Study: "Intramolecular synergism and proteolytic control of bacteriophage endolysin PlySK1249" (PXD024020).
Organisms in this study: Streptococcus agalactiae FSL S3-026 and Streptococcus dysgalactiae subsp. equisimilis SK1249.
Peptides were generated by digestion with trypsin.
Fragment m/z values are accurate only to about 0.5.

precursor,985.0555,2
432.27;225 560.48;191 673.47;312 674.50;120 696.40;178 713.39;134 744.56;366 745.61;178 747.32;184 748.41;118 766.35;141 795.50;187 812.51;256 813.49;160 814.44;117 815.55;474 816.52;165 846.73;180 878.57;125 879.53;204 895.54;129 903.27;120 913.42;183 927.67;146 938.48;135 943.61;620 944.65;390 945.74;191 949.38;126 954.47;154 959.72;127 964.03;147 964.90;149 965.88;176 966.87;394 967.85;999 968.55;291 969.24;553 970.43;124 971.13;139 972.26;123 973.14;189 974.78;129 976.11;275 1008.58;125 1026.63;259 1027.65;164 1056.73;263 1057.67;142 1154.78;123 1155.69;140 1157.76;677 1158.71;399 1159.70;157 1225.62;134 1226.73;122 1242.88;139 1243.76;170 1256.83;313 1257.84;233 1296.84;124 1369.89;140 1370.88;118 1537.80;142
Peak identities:
  432.27 y4
  560.48 y5
  673.47 y6
  674.50 y6 isotope
  696.40 b6-NH3
  713.39 b6
  744.56 y7
  745.61 y7 isotope
  795.50 b7-NH3
  812.51 b7
  813.49 b7 isotope
  815.55 y8
  816.52 y8 isotope
  895.54 b8-H2O
  913.42 b8
  943.61 y9
  944.65 y9 isotope
  976.11 parent-H2O^2+
  1008.58 b9-H2O
  1026.63 b9
  1027.65 b9 isotope
  1056.73 y10
  1057.67 y10 isotope
  1154.78 b10
  1157.76 y11
  1158.71 y11 isotope
  1225.62 b11
  1226.73 b11 isotope
  1256.83 y12
  1257.84 y12 isotope
  1296.84 b12
  1369.89 y13
  1370.88 y13 isotope
  1537.80 b14
Match: QVDQEIVTLQAALQTALK (confidence 0.99)
PTMs: none
Precursor error: +3.7 ppm
Matched intensity: 57%
Precursor neutral mass: 1968.096 Da
Termini: one end was not made by the enzyme
Order not fixed by the main ion series: Q1-E5, T15-K18